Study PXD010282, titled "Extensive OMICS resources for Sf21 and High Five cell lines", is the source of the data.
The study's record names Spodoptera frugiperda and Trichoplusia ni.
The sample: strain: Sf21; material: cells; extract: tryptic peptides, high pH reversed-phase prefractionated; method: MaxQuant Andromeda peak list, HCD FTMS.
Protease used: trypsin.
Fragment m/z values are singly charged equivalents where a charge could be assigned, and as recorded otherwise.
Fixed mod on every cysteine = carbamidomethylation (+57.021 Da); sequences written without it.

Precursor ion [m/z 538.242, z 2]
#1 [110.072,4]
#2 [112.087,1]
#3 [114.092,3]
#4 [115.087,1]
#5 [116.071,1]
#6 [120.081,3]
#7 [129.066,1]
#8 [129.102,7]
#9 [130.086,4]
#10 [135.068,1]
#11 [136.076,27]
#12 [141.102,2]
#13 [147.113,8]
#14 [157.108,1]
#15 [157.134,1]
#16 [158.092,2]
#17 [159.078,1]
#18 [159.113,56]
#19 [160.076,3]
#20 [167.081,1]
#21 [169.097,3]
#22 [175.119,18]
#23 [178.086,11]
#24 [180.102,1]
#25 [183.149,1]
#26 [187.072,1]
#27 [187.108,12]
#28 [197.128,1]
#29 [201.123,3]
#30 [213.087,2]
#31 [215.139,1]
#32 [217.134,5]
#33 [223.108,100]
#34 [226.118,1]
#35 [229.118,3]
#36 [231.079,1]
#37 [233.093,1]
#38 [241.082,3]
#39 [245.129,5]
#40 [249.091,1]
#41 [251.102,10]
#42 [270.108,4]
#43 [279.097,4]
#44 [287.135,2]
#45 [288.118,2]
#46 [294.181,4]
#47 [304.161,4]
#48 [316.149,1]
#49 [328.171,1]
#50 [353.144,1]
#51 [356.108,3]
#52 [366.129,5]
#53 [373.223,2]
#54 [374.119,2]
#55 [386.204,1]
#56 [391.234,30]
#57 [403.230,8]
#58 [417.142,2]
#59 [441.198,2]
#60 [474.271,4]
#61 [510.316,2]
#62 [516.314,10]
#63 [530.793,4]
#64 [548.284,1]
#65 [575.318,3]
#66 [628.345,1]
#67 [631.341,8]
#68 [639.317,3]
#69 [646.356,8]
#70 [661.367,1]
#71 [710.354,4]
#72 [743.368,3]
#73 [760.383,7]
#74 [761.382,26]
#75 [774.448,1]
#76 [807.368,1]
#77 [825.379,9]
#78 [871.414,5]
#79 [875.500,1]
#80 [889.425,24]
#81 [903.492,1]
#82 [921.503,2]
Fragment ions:
223.108  a2
391.234  y3
136.076  Y immonium
761.382  y7-CH4SO
251.102  b2
825.379  y7
147.113  y1
646.356  y6-CH4SO
129.102  y1-H2O
366.129  b3
710.354  y6
294.181  y2
474.271  y4-CH4SO
270.108  internal-DAT-H2O
130.086  y1-NH3
120.081  F immonium
639.317  y5
575.318  y5-CH4SO
288.118  internal-DAT
373.223  y3-H2O
807.368  y7-H2O
233.093  b2-H2O
ID: SYDATM[Oxidation]PFK
How sure: high
Competing matches: none in contention
Modifications: oxidation on M6; Molecular formula: C48H70N10O16S; Monoisotopic mass: 1074.4692 Da; Cleavages seen: 6 of 8; Observed mass: 1074.469 Da